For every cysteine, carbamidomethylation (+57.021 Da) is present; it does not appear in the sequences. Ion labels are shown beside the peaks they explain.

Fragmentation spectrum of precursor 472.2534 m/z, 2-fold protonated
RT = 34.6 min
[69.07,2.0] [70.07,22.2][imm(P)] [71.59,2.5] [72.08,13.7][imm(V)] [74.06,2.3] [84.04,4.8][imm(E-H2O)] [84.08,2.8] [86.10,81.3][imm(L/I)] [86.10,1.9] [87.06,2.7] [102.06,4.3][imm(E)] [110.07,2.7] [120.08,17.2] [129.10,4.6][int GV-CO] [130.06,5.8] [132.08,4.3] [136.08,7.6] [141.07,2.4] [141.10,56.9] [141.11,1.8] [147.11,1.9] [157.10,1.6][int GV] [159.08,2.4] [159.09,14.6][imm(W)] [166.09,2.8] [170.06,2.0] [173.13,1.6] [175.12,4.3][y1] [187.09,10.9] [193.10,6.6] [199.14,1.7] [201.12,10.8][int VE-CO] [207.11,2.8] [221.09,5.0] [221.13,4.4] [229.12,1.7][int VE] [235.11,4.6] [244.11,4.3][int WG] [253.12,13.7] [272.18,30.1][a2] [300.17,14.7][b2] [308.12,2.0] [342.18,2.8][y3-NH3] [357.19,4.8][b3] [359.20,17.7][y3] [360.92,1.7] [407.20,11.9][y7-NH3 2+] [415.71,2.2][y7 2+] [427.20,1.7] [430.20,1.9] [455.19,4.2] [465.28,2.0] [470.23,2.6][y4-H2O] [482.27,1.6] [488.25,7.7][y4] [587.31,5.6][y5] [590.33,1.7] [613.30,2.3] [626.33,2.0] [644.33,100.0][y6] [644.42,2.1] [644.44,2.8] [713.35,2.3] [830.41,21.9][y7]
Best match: IWGVEPSR
Confidence: 0.99
Elemental formula: C43H66N12O12 | Cleavages seen: 6 of 7 | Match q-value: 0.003 | Observed mass: 942.492 Da | Specificity: one end was not made by the enzyme | Order not shown by the fragments: P6-S7

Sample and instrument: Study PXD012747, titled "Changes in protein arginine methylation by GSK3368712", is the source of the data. Biological source: Homo sapiens. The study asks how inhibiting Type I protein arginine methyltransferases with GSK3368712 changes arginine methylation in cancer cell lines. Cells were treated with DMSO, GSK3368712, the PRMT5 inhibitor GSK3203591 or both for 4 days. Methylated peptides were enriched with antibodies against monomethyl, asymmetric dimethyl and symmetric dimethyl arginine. Digest: trypsin. MS/MS fragmentation: HCD.